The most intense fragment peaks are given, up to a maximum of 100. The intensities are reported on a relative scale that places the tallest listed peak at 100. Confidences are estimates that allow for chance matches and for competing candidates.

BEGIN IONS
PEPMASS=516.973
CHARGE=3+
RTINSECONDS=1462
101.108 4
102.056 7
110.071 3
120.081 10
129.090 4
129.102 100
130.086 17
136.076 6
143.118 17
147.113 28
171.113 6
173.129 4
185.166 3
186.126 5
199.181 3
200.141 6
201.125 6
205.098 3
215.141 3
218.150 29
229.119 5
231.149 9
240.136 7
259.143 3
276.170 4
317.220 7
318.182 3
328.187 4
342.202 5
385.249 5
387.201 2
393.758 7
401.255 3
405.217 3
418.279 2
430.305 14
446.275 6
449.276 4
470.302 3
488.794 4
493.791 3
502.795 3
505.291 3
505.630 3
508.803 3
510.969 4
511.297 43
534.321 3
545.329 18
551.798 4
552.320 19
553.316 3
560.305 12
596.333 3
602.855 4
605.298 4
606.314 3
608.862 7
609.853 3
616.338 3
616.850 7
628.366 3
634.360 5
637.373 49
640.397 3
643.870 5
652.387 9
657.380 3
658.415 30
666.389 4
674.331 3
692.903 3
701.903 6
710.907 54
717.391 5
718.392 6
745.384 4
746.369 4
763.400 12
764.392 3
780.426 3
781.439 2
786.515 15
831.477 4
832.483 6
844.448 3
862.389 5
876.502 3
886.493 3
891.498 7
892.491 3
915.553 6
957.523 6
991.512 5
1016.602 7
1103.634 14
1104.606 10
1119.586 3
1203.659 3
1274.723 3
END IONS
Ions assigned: 147.113: y_1 +K; 218.150: y_2 +A; 317.220: y_3 +V; 430.305: y_4 +L; 545.329: y_5 +D; 658.415: y_6 +L; 786.515: y_7 +K; 393.758: y_7²⁺; 915.553: y_8 +E; 1016.602: y_9 +T; 508.803: y_9²⁺; 1103.634: y_10 +S; 552.320: y_10²⁺; 608.862: y_11²⁺ +I; 637.373: y_12²⁺ +G; 710.907: y_13²⁺ +F; 276.170: b_2 +KF; 446.275: b_4 +GI; 634.360: b_6 +ST; 763.400: b_7 +E; 891.498: b_8 +K; 502.795: b_9²⁺ +L; 560.305: b_10²⁺ +D; 616.850: b_11²⁺ +L; 666.389: b_12²⁺ +V; 701.903: b_13²⁺ +A; 129.102: y_1-H2O; 130.086: y_1-NH3; 200.141: y_2-H2O; 201.125: y_2-NH3; 640.397: y_6-H2O; 385.249: y_7-NH3²⁺; 449.276: y_8-H2O²⁺; 628.366: y_12-H2O²⁺; 259.143: b_2-NH3; 745.384: b_7-H2O; 746.369: b_7-NH3; 493.791: b_9-H2O²⁺; 551.798: b_10-NH3²⁺; 657.380: b_12-H2O²⁺; 692.903: b_13-H2O²⁺; 101.108: a_1; 418.279: a_4; 510.969: precursor-H2O³⁺; 511.297: precursor-NH3³⁺; 143.118: int. GI-CO; 171.113: int. GI; 205.098: int. FG; 229.119: int. LD; 318.182: int. FGI; 328.187: int. DLV; 342.202: int. LDL; 405.217: int. FGIS; 470.302: int. KLDL; 102.056: imm(E); 120.081: imm(F)
Hits:
- KFGISTEKLDLVAK, probability 99%
Mods: none
Theoretical neutral mass: 1547.8923 Da
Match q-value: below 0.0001
Protein's organism: Methanococcus maripaludis
Neutral mass: 1547.897 Da

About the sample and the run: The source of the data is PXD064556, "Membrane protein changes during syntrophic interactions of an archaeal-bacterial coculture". Organisms in this study: Nitratidesulfovibrio vulgaris str. Hildenborough and Methanococcus maripaludis S2. The sample: treatment: monoculture; material: whole cells; medium: CCMA medium, anaerobic, 37 °C; time: stationary phase. Proteins were cut into peptides with trypsin. The instrument was Orbitrap Exploris 480, and the fragmentation method was HCD.